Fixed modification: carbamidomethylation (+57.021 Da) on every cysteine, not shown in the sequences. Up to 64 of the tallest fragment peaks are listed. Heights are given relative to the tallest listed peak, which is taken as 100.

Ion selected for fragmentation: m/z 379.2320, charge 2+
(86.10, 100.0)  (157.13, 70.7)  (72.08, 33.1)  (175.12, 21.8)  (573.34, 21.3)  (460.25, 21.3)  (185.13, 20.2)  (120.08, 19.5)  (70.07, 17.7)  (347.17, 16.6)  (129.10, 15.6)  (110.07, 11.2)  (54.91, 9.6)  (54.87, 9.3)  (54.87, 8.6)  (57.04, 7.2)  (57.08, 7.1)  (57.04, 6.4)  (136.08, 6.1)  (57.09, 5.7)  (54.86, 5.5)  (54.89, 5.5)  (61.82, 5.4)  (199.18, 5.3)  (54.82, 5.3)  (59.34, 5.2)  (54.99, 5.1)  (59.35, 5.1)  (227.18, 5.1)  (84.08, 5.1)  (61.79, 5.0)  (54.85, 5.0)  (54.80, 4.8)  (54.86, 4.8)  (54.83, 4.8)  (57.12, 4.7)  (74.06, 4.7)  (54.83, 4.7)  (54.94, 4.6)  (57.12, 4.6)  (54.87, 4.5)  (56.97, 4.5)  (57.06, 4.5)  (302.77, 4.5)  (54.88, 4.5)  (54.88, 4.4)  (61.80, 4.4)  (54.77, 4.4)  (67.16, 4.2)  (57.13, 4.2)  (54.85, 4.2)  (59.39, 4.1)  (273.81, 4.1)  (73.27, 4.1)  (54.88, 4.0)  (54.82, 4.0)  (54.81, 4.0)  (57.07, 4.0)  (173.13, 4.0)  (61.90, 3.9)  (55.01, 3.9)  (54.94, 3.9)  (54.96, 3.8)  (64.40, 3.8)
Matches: {"AILLGDR": "90%"}
Mods: none
Molecular formula: C33H60N10O10
Theoretical neutral mass: 756.4494 Da
Backbone bonds with an ion: 4 of 6
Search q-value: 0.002
Protein match: Probable alpha-aspartyl dipeptidase (CG2200, Q9VYH3)
Position in protein: 208-214
Fragment assignments:
m/z 86.10: immonium L/I
m/z 157.13: a2
m/z 175.12: y1
m/z 185.13: b2
m/z 199.18: internal-IL-CO
m/z 227.18: internal-IL
m/z 347.17: y3
m/z 460.25: y4
m/z 573.34: y5

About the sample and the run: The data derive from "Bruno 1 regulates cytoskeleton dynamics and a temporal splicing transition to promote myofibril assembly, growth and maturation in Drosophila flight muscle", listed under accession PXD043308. This one is from Drosophila melanogaster. Sample conditions: material: flight muscle. Protein cleavage by trypsin. Fragmentation by HCD; spectra measured on Q Exactive HF.